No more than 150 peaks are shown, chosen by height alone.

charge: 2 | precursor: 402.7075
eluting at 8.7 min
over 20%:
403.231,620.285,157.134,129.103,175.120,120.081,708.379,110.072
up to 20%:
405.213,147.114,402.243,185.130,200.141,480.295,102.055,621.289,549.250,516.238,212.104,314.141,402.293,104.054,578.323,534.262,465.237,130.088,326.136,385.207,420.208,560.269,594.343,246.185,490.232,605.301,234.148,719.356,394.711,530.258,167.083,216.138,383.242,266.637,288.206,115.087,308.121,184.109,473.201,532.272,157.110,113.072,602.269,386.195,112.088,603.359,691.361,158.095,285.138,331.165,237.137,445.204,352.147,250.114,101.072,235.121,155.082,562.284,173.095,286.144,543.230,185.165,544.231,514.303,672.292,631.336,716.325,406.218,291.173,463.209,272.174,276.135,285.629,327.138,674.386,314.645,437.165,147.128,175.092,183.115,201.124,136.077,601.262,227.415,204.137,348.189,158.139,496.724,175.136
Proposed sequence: ALAEMNR [0.85]
Modifications: none | Calculated monoisotopic mass: 803.3960 Da | Mass error: +5.6 ppm | Matched intensity: 26% | Backbone bonds with an ion: 4 of 6 | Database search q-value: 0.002 | Species: Acididesulfobacillus acetoxydans | Precursor neutral mass: 803.400 Da
Interpreted peaks: 175.12 = y1 | 420.21 = y3 | 549.25 = y4 | 620.29 = y5 | 185.13 = b2 | 385.21 = b4 | 157.11 = y1-H2O | 158.10 = y1-NH3 | 602.27 = y5-H2O | 157.13 = a2 | 102.06 = E immonium | 104.05 = M immonium | 112.09 = R-NH3 immonium | 158.14 = a2 M+1 | 621.29 = y5 M+1
Probable co-eluting peptide: GMHFQAEGNSK, 3+, precursor 402.52. Ions: 147.11 = y1 | 234.15 = y2 | 348.19 = y3 | 405.21 = y4 | 473.20 = b4 | 601.26 = b5 | 672.29 = b6

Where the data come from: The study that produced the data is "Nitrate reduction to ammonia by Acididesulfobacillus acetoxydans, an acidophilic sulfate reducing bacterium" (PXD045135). organism=Acididesulfobacillus acetoxydans. Sample details: strain: DSM 29876; material: cells; medium: anoxic basal medium with glycerol and yeast extract; time: mid-exponential phase; treatment: nitrate as electron acceptor (20 mM nitrate). Cleavage enzyme: trypsin. Data were collected with HCD fragmentation on Orbitrap Exploris 480.